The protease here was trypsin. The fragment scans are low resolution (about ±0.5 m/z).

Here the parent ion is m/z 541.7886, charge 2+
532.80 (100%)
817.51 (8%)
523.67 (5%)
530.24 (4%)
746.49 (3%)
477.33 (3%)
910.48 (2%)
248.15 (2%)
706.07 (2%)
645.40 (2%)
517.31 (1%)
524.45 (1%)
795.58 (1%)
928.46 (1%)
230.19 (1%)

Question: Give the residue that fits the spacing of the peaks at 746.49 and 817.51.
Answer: The distance between the peaks is 71.02, which fits the residue mass of alanine (A), 71.04.

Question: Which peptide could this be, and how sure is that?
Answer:
#1 EK[+8.0142]ATDFIDK[+8.0142] | 99%

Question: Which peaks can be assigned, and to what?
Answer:
mz,ion
477.33,y8++
530.24,y4+
532.80,prec-H2O++
746.49,y6+
817.51,y7+
910.48,b8-H2O+
928.46,b8+